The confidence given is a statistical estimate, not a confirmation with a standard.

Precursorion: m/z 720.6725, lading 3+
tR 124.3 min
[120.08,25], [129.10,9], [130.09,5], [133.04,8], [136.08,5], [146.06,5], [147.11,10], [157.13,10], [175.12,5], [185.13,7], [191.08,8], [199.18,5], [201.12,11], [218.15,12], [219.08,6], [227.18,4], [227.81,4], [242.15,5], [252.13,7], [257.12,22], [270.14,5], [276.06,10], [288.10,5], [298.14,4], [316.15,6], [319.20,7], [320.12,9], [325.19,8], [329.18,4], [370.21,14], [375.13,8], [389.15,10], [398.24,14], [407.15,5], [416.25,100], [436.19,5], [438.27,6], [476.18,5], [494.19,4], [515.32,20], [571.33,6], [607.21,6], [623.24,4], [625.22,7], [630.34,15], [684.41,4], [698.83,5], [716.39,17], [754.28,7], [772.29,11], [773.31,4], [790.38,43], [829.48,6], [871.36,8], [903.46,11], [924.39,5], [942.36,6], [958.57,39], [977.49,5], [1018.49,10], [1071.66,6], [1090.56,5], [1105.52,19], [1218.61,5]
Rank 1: MSSFGDFVALSDIC[Carbamidomethyl]DVPTAK [99%]
PTMs: carbamidomethylation on C14
Chemical formula: C94H146N22O32S2
Precursor error: +1.9 ppm
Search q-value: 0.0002
Marked peaks: {"120.08": "Imm-F", "129.10": "y1-H2O", "130.09": "y1-NH3", "133.04": "Imm-C(cam)", "147.11": "y1", "157.13": "internal AL-CO", "185.13": "internal AL", "191.08": "a2", "201.12": "y2-NH3", "218.15": "y2", "219.08": "b2", "252.13": "internal PTA-H2O", "270.14": "internal PTA", "276.06": "internal C[Carbamidomethyl]D", "288.10": "b3-H2O", "298.14": "internal LSD-H2O", "316.15": "internal LSD", "319.20": "y3", "320.12": "internal FGD", "375.13": "internal C[Carbamidomethyl]DV", "389.15": "internal DIC[Carbamidomethyl]", "398.24": "y4-H2O", "407.15": "internal SFGD", "416.25": "y4", "515.32": "y5", "625.22": "b6", "630.34": "y6", "754.28": "b7-H2O", "772.29": "b7", "790.38": "y7", "871.36": "b8", "903.46": "y8", "924.39": "b9-H2O", "1018.49": "y9", "1105.52": "y10", "1218.61": "y11"}
Further peaks fit a co-eluting peptide: AGQLLPVVQFLQK [z=2] - b3 257.12, b4 370.21, y8 958.57, y9 1071.66

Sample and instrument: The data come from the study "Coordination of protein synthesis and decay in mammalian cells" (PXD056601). Sample origin: Mus musculus. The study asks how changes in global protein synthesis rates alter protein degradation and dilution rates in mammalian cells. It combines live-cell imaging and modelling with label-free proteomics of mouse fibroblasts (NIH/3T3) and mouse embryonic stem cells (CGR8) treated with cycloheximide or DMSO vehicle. FASP digestion (TCEP reduction, iodoacetamide alkylation, trypsin/LysC), C18 StageTip desalting; nanoLC on 50 cm C18 column, 150 min gradient, Orbitrap Exploris 480, data-dependent HCD acquisition, label-free quantification. The digesting enzyme was trypsin. The spectra come from Orbitrap Exploris 480, and fragmentation was by HCD.